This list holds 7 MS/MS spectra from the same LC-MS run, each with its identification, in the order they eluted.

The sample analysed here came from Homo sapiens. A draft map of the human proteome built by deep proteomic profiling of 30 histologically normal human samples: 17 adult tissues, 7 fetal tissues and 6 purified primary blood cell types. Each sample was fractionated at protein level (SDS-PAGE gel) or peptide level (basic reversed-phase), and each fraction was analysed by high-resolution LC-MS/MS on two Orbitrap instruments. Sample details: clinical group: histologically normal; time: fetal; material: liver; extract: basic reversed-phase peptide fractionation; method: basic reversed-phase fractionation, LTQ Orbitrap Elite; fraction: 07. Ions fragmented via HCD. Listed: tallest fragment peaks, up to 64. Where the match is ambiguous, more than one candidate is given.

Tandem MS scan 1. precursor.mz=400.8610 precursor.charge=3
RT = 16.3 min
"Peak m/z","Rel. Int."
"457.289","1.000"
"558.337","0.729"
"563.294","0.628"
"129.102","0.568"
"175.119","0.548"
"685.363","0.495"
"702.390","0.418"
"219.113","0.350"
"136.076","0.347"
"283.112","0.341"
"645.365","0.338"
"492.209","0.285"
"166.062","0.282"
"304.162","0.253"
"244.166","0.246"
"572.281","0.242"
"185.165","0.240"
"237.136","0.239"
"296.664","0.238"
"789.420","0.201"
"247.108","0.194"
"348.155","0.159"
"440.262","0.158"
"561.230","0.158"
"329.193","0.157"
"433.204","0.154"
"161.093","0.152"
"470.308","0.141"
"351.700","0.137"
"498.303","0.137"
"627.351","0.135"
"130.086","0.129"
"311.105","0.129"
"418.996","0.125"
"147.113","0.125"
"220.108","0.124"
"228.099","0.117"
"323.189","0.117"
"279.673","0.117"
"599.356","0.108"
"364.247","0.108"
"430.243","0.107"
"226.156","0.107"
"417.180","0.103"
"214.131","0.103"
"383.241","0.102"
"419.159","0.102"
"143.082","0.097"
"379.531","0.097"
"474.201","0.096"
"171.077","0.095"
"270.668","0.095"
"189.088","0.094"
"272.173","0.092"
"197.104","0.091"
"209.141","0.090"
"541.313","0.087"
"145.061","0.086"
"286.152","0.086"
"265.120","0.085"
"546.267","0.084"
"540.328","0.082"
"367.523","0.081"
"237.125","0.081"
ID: M[Oxidation]YTSGSTGRPK - firm, 99%
PTMs: oxidation on M1
Calculated monoisotopic mass: 1199.5605 Da
Backbone bonds with an ion: 8 of 10
Peaks accounted for: y1-H2O = 129.102 | y1-NH3 = 130.086 | immonium Y = 136.076 | int. SG = 145.061 | y1 = 147.113 | int. TS-CO = 161.093 | int. TS-H2O = 171.077 | int. TS = 189.088 | int. GR = 214.131 | y2-H2O = 226.156 | int. YT-CO = 237.125 | y2 = 244.166 | b2-CH4SO = 247.108 | int. YT = 265.120 | y5-H2O 2+ = 270.668 | y5 2+ = 279.673 | a2 = 283.112 | b2 = 311.105 | y6 2+ = 323.189 | b3-CH4SO = 348.155 | y7 2+ = 351.700 | precursor-CH4SO 3+ = 379.531 | y3-NH3 = 383.241 | y4-NH3 = 440.262 | y4 = 457.289 | b5-CH4SO = 492.209 | y5-H2O = 540.328 | y5-NH3 = 541.313 | y5 = 558.337 | y6-H2O = 627.351 | y6 = 645.365 | y7-NH3 = 685.363 | y7 = 702.390 | y8 = 789.420

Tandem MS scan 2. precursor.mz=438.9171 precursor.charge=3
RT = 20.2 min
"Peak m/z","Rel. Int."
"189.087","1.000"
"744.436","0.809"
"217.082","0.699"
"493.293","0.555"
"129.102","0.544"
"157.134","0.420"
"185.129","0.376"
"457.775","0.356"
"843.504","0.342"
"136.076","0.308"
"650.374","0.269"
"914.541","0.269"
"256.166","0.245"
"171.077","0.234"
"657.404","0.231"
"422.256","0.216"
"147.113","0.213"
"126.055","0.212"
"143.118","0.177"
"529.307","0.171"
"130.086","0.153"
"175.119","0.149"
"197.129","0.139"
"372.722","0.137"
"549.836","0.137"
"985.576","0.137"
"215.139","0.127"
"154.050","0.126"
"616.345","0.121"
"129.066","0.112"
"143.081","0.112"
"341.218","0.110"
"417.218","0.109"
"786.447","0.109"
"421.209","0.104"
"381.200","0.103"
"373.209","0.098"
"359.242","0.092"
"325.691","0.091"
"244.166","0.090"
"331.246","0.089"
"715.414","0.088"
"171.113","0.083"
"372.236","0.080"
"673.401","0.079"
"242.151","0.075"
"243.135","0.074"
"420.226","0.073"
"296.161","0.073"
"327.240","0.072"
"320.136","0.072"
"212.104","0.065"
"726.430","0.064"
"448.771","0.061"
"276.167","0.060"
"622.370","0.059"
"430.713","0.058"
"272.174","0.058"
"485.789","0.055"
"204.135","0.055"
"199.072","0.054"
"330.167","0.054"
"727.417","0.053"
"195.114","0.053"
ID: SEIAAVSKRPEK - firm, 99%
PTMs: none
Calculated monoisotopic mass: 1313.7303 Da
Backbone bonds with an ion: 9 of 11
Peaks accounted for: y1-H2O = 129.102 | y1-NH3 = 130.086 | int. AA = 143.081 | int. AV-CO = 143.118 | y1 = 147.113 | int. IA-CO = 157.134 | int. AV = 171.113 | int. IA = 185.129 | a2 = 189.087 | b2-H2O = 199.072 | int. EI-CO = 215.139 | b2 = 217.082 | int. AAV = 242.151 | int. EI = 243.135 | int. IAA = 256.166 | b3 = 330.167 | int. SKR = 372.236 | y6 2+ = 372.722 | y3 = 373.209 | y7 2+ = 422.256 | y8-H2O 2+ = 448.771 | y8 2+ = 457.775 | y9 2+ = 493.293 | y4 = 529.307 | y10 2+ = 549.836 | y5 = 657.404 | y6-H2O = 726.430 | y6-NH3 = 727.417 | y6 = 744.436 | y7 = 843.504 | y8 = 914.541 | y9 = 985.576

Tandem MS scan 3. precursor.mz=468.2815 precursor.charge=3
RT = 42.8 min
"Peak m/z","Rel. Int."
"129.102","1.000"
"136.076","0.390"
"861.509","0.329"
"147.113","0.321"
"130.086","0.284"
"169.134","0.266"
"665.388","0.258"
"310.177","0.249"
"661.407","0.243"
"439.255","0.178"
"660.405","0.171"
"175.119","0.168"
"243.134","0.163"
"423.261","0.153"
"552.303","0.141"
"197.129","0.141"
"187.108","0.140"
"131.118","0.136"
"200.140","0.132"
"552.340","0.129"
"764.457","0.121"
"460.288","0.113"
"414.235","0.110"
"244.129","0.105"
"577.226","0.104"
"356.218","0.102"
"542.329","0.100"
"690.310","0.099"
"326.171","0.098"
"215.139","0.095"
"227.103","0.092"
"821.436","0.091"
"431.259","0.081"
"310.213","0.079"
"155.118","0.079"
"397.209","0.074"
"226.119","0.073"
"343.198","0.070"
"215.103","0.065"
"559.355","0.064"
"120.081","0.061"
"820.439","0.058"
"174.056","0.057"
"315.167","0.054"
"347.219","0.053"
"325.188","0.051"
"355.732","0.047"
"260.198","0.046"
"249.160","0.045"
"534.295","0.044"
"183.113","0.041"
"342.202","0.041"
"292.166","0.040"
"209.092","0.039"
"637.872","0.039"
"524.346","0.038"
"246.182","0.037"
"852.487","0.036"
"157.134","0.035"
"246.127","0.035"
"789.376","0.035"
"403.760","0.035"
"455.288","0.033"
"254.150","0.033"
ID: KDVAKPVIELYK - firm, 99%
PTMs: none
Calculated monoisotopic mass: 1401.8232 Da
Backbone bonds with an ion: 11 of 11
Peaks accounted for: y1-H2O = 129.102 | y1-NH3 = 130.086 | immonium Y = 136.076 | y1 = 147.113 | int. PV-CO = 169.134 | int. DV-CO = 187.108 | int. PV = 197.129 | int. AK = 200.140 | int. DV = 215.103 | int. IE-CO = 215.139 | b2-H2O = 226.119 | b2-NH3 = 227.103 | int. IE = 243.134 | b2 = 244.129 | y2-H2O = 292.166 | y2 = 310.177 | int. PVI = 310.213 | b3-H2O = 325.188 | b3-NH3 = 326.171 | int. VIE = 342.202 | b3 = 343.198 | int. IEL = 356.218 | b4-NH3 = 397.209 | b4 = 414.235 | y3 = 423.261 | y7 2+ = 431.259 | int. PVIE = 439.255 | int. VIEL = 455.288 | y4-H2O = 534.295 | b5 = 542.329 | y4 = 552.303 | int. PVIEL = 552.340 | y11 2+ = 637.872 | y5 = 665.388 | y6 = 764.457 | y7 = 861.509

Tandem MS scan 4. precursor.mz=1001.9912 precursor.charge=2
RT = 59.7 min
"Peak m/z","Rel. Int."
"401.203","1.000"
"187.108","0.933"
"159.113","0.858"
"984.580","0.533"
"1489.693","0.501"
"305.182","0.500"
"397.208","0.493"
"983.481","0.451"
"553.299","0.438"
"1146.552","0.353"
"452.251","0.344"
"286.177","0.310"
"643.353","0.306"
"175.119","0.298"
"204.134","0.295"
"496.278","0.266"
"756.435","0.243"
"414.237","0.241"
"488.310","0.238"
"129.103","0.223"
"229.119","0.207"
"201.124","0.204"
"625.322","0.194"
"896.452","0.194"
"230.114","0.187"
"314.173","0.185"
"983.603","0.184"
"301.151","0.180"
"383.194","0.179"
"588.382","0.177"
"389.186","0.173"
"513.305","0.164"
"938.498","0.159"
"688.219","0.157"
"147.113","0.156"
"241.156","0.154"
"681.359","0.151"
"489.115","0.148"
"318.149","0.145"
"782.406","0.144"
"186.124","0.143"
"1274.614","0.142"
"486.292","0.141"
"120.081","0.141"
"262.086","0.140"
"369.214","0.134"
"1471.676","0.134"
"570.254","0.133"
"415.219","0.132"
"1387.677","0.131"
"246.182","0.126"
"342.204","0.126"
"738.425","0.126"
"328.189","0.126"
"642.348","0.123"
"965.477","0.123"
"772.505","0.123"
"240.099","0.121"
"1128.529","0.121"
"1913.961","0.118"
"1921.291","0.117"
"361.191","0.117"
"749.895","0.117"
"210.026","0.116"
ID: SVVDISQQYSNTQTFTGK - firm, 99%
PTMs: none
Calculated monoisotopic mass: 2001.9643 Da
Backbone bonds with an ion: 15 of 17
Peaks accounted for: immonium F = 120.081 | y1-H2O = 129.103 | y1 = 147.113 | a2 = 159.113 | y2-H2O = 186.124 | b2 = 187.108 | int. IS = 201.124 | y2 = 204.134 | int. DI = 229.119 | int. TQ = 230.114 | b3 = 286.177 | y3 = 305.182 | int. VVD = 314.173 | int. VDI = 328.189 | b4-H2O = 383.194 | b4 = 401.203 | int. VDIS = 415.219 | y4 = 452.251 | b5-H2O = 496.278 | y5 = 553.299 | y6 = 681.359 | y7 = 782.406 | y8 = 896.452 | y9-H2O = 965.477 | y9 = 983.481 | y10-H2O = 1128.529 | y10 = 1146.552 | y11 = 1274.614 | y13-H2O = 1471.676 | y13 = 1489.693

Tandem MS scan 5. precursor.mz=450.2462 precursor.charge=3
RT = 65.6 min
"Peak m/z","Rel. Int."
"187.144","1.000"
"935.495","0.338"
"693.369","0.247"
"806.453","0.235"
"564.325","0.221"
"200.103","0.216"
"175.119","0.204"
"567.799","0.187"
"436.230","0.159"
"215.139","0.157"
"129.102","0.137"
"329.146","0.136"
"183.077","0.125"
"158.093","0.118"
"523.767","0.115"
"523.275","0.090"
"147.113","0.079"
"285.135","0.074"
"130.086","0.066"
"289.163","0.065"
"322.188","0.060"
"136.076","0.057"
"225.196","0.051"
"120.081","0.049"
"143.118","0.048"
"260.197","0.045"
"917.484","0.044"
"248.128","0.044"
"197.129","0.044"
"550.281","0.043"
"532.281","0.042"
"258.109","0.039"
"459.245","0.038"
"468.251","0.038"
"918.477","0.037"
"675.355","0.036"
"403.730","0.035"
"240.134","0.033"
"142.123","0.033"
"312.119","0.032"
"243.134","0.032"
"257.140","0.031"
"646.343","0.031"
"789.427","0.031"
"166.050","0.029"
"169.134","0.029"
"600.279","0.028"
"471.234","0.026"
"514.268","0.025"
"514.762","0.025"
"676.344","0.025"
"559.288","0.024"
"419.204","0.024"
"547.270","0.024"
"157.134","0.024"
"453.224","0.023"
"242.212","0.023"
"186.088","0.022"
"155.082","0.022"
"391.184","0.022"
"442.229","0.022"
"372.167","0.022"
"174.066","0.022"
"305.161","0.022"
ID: TLAQELEKFNR - firm, 99%
PTMs: none
Calculated monoisotopic mass: 1347.7147 Da
Backbone bonds with an ion: 9 of 10
Peaks accounted for: immonium F = 120.081 | y1-NH3 = 158.093 | y1 = 175.119 | a2 = 187.144 | b2-H2O = 197.129 | int. AQ = 200.103 | b2 = 215.139 | int. EL = 243.134 | int. QE = 258.109 | y2 = 289.163 | int. AQE = 329.146 | y6 2+ = 403.730 | y3-NH3 = 419.204 | y3 = 436.230 | int. LAQE = 442.229 | y7-H2O 2+ = 459.245 | y7 2+ = 468.251 | y8-H2O 2+ = 523.275 | y8-NH3 2+ = 523.767 | y8 2+ = 532.281 | y9-NH3 2+ = 559.288 | y4 = 564.325 | y9 2+ = 567.799 | y5-H2O = 675.355 | y5-NH3 = 676.344 | y5 = 693.369 | y6-NH3 = 789.427 | y6 = 806.453 | y7-H2O = 917.484 | y7-NH3 = 918.477 | y7 = 935.495

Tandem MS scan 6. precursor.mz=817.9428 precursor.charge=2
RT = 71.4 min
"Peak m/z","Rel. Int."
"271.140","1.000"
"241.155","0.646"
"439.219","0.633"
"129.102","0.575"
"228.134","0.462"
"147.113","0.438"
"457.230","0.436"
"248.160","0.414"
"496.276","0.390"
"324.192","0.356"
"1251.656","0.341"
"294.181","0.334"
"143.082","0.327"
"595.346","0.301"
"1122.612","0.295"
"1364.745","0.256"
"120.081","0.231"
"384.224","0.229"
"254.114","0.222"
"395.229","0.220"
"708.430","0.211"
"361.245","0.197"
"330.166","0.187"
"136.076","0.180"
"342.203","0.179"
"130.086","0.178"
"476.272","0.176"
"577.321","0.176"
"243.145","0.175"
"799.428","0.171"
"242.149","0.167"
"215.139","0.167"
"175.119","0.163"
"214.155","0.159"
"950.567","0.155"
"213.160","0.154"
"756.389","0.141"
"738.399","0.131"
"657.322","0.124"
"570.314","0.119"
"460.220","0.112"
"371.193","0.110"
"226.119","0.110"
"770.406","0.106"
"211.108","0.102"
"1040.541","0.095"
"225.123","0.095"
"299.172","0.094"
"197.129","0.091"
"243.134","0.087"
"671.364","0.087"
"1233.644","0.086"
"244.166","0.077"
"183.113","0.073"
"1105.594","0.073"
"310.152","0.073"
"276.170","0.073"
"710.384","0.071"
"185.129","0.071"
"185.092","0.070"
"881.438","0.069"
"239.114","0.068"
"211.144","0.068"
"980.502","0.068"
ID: [Carbamyl]-VQLEGDNKLVTTFK - firm, 99%
PTMs: carbamylation on the N-terminus
Calculated monoisotopic mass: 1633.8675 Da
Backbone bonds with an ion: 11 of 13
Peaks accounted for: immonium F = 120.081 | y1-H2O = 129.102 | y1-NH3 = 130.086 | b1 = 143.082 | y1 = 147.113 | int. LV = 213.160 | int. QL-CO = 214.155 | int. LE-CO = 215.139 | int. LE-H2O = 225.123 | int. QL = 242.149 | int. LE = 243.134 | a2 = 243.145 | b2-NH3 = 254.114 | b2 = 271.140 | y2-H2O = 276.170 | y2 = 294.181 | int. QLE = 371.193 | b3 = 384.224 | y3 = 395.229 | y4 = 496.276 | y5 = 595.346 | y6 = 708.430 | y8 = 950.567 | b9 = 1040.541 | y10-NH3 = 1105.594 | y10 = 1122.612 | y11-H2O = 1233.644 | y11 = 1251.656 | y12 = 1364.745

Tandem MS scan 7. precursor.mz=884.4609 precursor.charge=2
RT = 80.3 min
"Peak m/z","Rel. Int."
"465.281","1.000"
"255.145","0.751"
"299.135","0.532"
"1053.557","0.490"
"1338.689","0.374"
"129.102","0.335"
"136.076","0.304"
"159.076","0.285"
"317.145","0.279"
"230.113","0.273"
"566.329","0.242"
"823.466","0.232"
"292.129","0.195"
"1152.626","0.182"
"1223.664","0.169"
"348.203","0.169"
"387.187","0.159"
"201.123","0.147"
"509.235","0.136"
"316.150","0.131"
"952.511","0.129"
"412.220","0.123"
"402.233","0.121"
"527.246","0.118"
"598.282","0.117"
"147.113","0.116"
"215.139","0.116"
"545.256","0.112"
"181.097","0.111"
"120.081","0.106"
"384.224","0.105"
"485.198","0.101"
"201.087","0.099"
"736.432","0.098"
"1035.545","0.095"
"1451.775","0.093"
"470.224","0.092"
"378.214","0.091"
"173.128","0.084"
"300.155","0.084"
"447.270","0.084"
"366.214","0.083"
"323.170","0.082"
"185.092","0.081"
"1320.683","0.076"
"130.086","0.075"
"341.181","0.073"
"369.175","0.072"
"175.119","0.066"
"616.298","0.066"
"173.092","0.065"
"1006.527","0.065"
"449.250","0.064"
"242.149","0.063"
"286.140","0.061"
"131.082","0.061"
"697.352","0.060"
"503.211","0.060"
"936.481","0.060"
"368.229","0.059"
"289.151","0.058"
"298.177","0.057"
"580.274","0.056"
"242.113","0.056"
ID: TGASIDAVTESGLTPLHV - firm, 99%
PTMs: none
Calculated monoisotopic mass: 1766.9050 Da
Backbone bonds with an ion: 14 of 17
Peaks accounted for: a2 = 131.082 | b2 = 159.076 | int. SI-CO = 173.128 | int. SI = 201.123 | int. LT = 215.139 | b3 = 230.113 | y2 = 255.145 | int. DAV = 286.140 | a4 = 289.151 | b4-H2O = 299.135 | int. IDA = 300.155 | int. SID = 316.150 | b4 = 317.145 | int. PLH = 348.203 | y3 = 368.229 | int. ASID = 387.187 | b5-H2O = 412.220 | y4-H2O = 447.270 | int. TPLH = 449.250 | y4 = 465.281 | b6-H2O = 527.246 | b6 = 545.256 | y5 = 566.329 | b7-H2O = 598.282 | b7 = 616.298 | b8-H2O = 697.352 | y7 = 736.432 | y8 = 823.466 | y9 = 952.511 | y10-H2O = 1035.545 | y10 = 1053.557 | y11 = 1152.626 | y12 = 1223.664 | y13-H2O = 1320.683 | y13 = 1338.689 | y14 = 1451.775